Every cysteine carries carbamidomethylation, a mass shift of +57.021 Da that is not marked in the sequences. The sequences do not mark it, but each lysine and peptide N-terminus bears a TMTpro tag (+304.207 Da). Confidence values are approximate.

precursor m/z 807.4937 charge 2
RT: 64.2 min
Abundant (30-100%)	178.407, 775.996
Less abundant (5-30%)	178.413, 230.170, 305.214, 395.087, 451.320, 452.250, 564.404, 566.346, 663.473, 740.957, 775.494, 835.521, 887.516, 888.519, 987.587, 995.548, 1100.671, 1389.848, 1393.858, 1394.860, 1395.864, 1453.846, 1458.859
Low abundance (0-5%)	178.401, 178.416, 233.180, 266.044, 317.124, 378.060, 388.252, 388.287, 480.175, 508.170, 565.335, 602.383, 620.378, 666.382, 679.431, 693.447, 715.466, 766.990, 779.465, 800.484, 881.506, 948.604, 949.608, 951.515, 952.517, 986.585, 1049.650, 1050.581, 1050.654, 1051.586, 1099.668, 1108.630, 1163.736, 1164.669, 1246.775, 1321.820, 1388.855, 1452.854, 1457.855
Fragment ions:
305.214: tag ion
451.320: y1
452.250: b1
564.404: y2
565.335: b2
602.383: b3-CH4SO
663.473: y3
666.382: b3
715.466: b4-CH4SO
775.494: prec-CH4SO++
779.465: b4
835.521: y5
887.516: b6-CH4SO
948.604: y6
951.515: b6
952.517: b6 isotope
986.585: b7-CH4SO
1049.650: y7
1050.581: b7
1099.668: b8-CH4SO
Top candidate: M(ox)LTIGDVIK
Reliability: probable
Mods: oxidation on M1 | Precursor mass error: +0.6 ppm | Explained intensity: 21% | Bond coverage: 7 of 8 | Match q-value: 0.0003 | Protein match: Elongator complex protein 3 (ELP3, Q9H9T3) | Location: 16-24 | Organism: Homo sapiens

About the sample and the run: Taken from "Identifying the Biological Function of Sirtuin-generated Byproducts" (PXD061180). Material from Homo sapiens was analysed. Sample conditions: strain: HCT116; material: cell lysate; extract: soluble fraction after 48-58 °C heat gradient; multiplexed treatments: water control, O-acetyl-ADP-ribose, ADP-ribose, nicotinamide, NAD, AMP (1 mM each). The peptides come from proteins digested with trypsin. The mass spectrometer used was Orbitrap Fusion Lumos, with HCD as the fragmentation method.